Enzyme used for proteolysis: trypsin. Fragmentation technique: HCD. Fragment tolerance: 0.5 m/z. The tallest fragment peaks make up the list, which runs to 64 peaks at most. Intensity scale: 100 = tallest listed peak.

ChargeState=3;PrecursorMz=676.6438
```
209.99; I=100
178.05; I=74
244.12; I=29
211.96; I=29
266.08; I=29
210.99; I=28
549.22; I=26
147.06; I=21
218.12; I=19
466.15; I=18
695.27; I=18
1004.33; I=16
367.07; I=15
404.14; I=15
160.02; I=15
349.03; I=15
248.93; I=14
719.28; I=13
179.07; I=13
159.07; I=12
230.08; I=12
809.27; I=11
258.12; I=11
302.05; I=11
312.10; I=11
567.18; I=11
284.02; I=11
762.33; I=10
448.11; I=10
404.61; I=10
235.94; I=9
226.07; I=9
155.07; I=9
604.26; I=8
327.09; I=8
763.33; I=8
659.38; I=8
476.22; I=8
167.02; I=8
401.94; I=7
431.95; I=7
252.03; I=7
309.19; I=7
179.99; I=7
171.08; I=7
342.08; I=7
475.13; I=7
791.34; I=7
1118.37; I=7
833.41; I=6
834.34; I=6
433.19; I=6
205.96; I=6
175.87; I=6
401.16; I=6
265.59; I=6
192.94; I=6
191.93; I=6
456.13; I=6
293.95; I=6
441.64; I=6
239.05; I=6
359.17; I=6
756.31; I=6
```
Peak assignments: 147.06 = y1+; 218.12 = y2+; 404.14 = y3+; 475.13 = y4+; 604.26 = y5+; 719.28 = y6+; 833.41 = y7+; 1004.33 = y9+; 1118.37 = y10+; 266.08 = b2+; 367.07 = b3+; 466.15 = b4+; 567.18 = b5+; 284.02 = b5++; 695.27 = b6+; 809.27 = b7+; 248.93 = b2-NH3+; 349.03 = b3-H2O+; 448.11 = b4-H2O+; 549.22 = b5-H2O+; 791.34 = b7-H2O+; 159.07 = immonium W
Possible identities:
  HQTVTQNTNGNNDEAWAK | 0.99
Formula: C83H126N28O32
Precursor mass error: +0.1 ppm
Matched intensity: 36%
Observed mass: 2026.910 Da
Residues the ladder does not order: H1-Q2, G10-N11